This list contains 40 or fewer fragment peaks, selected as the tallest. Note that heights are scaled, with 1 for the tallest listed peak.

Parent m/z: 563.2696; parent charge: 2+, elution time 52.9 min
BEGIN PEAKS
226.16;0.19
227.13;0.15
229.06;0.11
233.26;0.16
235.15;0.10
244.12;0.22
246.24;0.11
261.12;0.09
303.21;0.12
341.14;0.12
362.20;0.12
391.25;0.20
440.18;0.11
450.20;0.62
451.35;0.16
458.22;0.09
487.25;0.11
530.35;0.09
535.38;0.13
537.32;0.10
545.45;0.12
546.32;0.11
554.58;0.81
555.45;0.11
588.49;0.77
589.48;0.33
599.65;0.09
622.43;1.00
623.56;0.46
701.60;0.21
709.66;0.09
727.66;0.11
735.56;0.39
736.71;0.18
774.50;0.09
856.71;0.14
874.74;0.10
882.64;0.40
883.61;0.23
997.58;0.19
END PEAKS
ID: QDFLGDFGAR
Posterior probability: 99%
Calculated monoisotopic mass: 1124.5251 Da
Precursor error: -0.4 ppm
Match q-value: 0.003
Protein: Probable pterin-4-alpha-carbinolamine dehydratase, chloroplastic (ATP1, Q9LU63)
Taxon: Arabidopsis thaliana
Peptide ends: one end was not made by the enzyme
Peaks accounted for: b_2-H2O (226.16), b_2 (244.12), y_2 (246.24), y_3 (303.21), b_3 (391.25), y_4 (450.20), y_4 isotope (451.35), b_4-NH3 (487.25), precursor-H2O^2 (554.58), y_6 (622.43), y_6 isotope (623.56), y_7 (735.56), y_7 isotope (736.71), y_8 (882.64), y_8 isotope (883.61), y_9 (997.58)

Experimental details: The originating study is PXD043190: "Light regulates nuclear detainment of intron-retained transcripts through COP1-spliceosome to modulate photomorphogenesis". Species: Arabidopsis thaliana. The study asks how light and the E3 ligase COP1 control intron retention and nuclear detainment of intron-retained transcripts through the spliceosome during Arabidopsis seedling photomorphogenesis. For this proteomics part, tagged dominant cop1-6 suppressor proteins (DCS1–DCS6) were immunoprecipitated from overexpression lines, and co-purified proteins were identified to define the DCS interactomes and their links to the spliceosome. Recorded for this sample: genotype: DCS4 overexpression (Flag tag); treatment: immunoprecipitation bait DCS4 (Flag tag). Protease: trypsin. The instrument was Orbitrap Fusion, and the fragmentation method was HCD. The fragment scans are low resolution (about ±0.5 m/z).